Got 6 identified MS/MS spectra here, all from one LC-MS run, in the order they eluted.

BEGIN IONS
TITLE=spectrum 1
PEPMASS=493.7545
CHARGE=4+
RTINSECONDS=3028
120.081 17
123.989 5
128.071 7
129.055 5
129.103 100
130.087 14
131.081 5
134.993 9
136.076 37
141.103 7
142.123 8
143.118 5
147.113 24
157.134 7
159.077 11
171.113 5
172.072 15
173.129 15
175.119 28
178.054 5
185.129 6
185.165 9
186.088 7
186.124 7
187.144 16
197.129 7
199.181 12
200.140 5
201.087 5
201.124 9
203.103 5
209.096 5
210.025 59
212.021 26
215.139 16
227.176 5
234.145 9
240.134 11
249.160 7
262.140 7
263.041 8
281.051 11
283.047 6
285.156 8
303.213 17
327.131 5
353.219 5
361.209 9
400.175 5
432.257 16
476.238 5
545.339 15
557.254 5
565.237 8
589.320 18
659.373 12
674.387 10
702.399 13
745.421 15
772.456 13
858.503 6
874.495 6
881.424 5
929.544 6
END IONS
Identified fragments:
mz,ion
175.119,y1
303.213,y2
432.257,y3
545.339,y4
674.387,y5
745.421,y6
858.503,y7
929.544,y8
557.254,b10++
159.077,a2
327.131,PND internal
565.237,PNDTH internal
136.076,imm(Y)
Putative peptide: DAKPNDTHYALAELEKR via the M+1 peak
ID confidence: very strong, 99%
Mods: none

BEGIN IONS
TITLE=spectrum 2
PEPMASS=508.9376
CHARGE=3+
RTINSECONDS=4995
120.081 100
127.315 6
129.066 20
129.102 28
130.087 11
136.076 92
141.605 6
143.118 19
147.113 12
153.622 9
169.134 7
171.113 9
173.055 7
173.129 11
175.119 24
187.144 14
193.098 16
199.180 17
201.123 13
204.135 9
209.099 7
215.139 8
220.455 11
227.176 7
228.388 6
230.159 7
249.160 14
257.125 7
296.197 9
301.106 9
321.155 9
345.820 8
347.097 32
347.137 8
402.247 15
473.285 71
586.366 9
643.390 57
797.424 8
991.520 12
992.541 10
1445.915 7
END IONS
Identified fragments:
mz,ion
175.119,y1
402.247,y3
473.285,y4
586.366,y5
643.390,y6
129.066,b2
257.125,b3
143.118,IG-CO internal
171.113,IG internal
136.076,imm(Y)
Putative peptide: GAQYIGAGYGIANIR via the M+1 peak
ID confidence: very strong, 99%
Mods: none

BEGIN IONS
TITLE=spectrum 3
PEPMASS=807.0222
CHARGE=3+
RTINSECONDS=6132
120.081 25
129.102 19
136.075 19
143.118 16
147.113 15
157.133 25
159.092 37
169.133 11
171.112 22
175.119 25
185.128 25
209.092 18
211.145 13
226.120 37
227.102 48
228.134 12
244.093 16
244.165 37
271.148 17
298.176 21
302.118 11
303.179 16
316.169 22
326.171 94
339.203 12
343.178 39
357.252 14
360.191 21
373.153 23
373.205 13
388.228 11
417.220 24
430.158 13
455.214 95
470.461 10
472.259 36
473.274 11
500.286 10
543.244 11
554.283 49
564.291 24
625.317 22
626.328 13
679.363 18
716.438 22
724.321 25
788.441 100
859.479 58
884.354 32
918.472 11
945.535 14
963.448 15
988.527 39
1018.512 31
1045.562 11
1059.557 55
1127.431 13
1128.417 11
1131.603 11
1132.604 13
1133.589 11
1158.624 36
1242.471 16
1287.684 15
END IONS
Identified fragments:
mz,ion
175.119,y1
303.179,y2
417.220,y3
564.291,y4
724.321,y5
884.354,y6
1127.431,y8
1242.471,y9
185.128,b2
316.169,b3
963.448,b10
157.133,a2
120.081,imm(F)
Putative peptide: IAMAPM(ox)GAFGLVDNEC(cam)C(cam)FNQR via the M+2 peak
ID confidence: strong, 95%
Mods: oxidation on M6, carbamidomethylation on C16 and carbamidomethylation on C17

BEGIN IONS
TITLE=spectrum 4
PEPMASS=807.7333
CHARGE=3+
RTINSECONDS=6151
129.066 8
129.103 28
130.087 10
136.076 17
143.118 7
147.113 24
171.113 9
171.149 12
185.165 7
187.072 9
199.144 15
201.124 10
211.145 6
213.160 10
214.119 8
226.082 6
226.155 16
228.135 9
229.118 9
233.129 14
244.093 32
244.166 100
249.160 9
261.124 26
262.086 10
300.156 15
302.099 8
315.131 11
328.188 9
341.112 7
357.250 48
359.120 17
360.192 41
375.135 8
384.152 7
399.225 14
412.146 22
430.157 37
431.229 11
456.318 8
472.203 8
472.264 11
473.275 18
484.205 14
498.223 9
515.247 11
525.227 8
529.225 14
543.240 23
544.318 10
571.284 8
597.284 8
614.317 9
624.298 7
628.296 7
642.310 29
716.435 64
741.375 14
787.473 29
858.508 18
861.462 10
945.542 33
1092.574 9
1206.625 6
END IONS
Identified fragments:
mz,ion
147.113,y1
244.166,y2
357.250,y3
456.318,y4
716.435,y6
787.473,y7
858.508,y8
945.542,y9
473.275,y9++
1092.574,y10
1206.625,y11
129.066,b2
244.093,b3
315.131,b4
430.157,b5
543.240,b6
642.310,b7
741.375,b8
129.103,y1-H2O
130.087,y1-NH3
226.155,y2-H2O
226.082,b3-H2O
412.146,b5-H2O
525.227,b6-H2O
624.298,b7-H2O
515.247,a6
614.317,a7
171.149,VV-CO internal
185.165,IV-CO internal
187.072,DA internal
199.144,VV internal
201.124,DI-CO internal
211.145,LP internal
213.160,IV internal
214.119,VGG internal
229.118,DI internal
233.129,PY-CO internal
261.124,PY internal
262.086,NM(ox) internal
300.156,ADI internal
302.099,DAD internal
328.188,DIV internal
359.120,GDAD internal
360.192,PYV internal
375.135,MEN internal
399.225,ADIV internal
431.229,APYV internal
136.076,imm(Y)
Putative peptide: AGDADIVVVGGMENM(ox)SAAPYVLPK via the M+1 peak
ID confidence: very strong, 98%
Mods: oxidation on M15

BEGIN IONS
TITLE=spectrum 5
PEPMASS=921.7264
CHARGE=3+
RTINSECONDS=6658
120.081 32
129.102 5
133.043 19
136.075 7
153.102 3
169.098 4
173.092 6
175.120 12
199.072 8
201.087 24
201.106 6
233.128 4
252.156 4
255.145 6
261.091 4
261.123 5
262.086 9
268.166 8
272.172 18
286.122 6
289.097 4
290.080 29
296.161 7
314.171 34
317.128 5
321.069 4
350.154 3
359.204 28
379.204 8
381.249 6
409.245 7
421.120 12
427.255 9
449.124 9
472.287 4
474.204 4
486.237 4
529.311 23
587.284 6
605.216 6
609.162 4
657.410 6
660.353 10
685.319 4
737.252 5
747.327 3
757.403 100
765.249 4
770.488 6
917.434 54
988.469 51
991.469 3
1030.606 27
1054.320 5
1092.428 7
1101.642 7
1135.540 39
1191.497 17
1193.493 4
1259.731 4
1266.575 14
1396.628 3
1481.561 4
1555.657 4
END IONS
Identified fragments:
mz,ion
175.120,y1
272.172,y2
359.204,y3
472.287,y4
529.311,y5
660.353,y6
757.403,y7
379.204,y7++
917.434,y8
988.469,y9
1135.540,y10
201.087,b2
314.171,b3
427.255,b4
587.284,b5
1092.428,b9
1191.497,b10
255.145,y2-NH3
296.161,b3-H2O
409.245,b4-H2O
173.092,a2
262.086,C(cam)E-CO internal
286.122,PMG internal
289.097,C(cam)Q internal
290.080,C(cam)E internal
317.128,C(cam)GV internal
321.069,C(cam)C(cam) internal
486.237,PMGLS internal
609.162,C(cam)C(cam)QC(cam) internal
120.081,imm(F)
133.043,imm(C(cam))
Putative peptide: EAIIC(cam)C(cam)QC(cam)GVC(cam)EM(ox)FAC(cam)PMGLSPR via the M+1 peak
ID confidence: strong, 90%
Mods: carbamidomethylation on C5, carbamidomethylation on C6, carbamidomethylation on C8, carbamidomethylation on C11, oxidation on M13 and carbamidomethylation on C16

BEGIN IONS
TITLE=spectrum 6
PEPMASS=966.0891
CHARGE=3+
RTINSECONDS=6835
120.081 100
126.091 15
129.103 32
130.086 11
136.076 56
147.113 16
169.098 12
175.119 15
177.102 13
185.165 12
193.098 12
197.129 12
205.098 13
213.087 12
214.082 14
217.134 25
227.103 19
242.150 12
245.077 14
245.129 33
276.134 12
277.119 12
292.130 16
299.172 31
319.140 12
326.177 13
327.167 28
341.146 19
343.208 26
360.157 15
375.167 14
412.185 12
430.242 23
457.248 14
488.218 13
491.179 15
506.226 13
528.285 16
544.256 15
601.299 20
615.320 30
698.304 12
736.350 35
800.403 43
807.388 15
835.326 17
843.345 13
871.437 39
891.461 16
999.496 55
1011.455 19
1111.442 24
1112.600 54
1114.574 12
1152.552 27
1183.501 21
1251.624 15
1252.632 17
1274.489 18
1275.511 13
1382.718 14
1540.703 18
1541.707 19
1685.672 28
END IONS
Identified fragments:
mz,ion
147.113,y1
544.256,y4
835.326,y6
1111.442,y8
1274.489,y9
1685.672,y13
843.345,y13++
276.134,b3
506.226,b5
129.103,y1-H2O
130.086,y1-NH3
488.218,b5-H2O
601.299,b6-H2O
292.130,AGY internal
341.146,PEN internal
412.185,APEN internal
120.081,imm(F)
136.076,imm(Y)
Putative peptide: AGFETLVEAGYAPENAYFEC(cam)MHEMK via the M+2 peak
ID confidence: strong, 90%
Mods: carbamidomethylation on C20

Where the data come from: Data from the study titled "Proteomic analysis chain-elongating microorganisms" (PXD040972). A chain-elongating enrichment culture dominated by Clostridium kluyveri was grown in batch bioreactors with ethanol as the only substrate (or with added acetate or butyrate) to test whether the catabolic stoichiometry shifts, for example to direct ethanol-to-hexanoate conversion. Whole-cell shotgun proteomics compared biomass from the inoculum with samples taken at the start of later metabolic phases of the ethanol-only batch, each injected in technical replicate. Sample conditions: organism: Clostridium kluyveri-dominated enrichment culture; material: cell pellet; medium: mineral medium. Digestion enzyme: trypsin. Instrument and fragmentation method: Q Exactive, HCD.